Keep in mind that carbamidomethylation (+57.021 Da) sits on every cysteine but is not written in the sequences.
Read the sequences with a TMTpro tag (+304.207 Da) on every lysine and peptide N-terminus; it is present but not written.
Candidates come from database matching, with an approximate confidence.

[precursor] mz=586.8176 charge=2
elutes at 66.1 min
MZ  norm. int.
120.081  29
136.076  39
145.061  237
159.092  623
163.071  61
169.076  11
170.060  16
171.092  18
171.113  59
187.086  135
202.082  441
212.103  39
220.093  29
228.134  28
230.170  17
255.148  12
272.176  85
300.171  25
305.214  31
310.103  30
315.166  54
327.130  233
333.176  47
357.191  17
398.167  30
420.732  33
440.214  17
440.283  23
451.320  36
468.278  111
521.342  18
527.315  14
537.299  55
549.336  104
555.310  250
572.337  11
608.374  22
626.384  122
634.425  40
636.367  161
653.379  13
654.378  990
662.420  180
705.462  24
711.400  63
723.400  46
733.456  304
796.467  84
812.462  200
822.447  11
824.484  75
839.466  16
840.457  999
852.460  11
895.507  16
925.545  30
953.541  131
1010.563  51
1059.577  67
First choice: YSVWIGGS - confident, 99%
Modified residues: only the fixed ones
Precursor error: +0.7 ppm
Fragment assignments: 163.071 y2, 220.093 y3, 333.176 y4, 468.278 b1, 555.310 b2, 654.378 b3, 840.457 b4, 953.541 b5, 1010.563 b6, 145.061 y2-H2O, 202.082 y3-H2O, 315.166 y4-H2O, 537.299 b2-H2O, 636.367 b3-H2O, 822.447 b4-H2O, 440.283 a1, 527.315 a2, 626.384 a3, 812.462 a4, 925.545 a5, 171.113 IG internal, 228.134 IGG internal, 272.176 WI-CO internal, 300.171 WI internal, 357.191 WIG internal, 136.076 imm(Y), 159.092 imm(W), 305.214 whole tag

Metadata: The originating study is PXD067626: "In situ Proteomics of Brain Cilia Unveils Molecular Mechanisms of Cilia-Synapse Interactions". This one is from Mus musculus. Sample details: extract: streptavidin-enriched biotinylated proteins; fraction: fraction 9. Digestion: trypsin. Note that fragmentation was by HCD.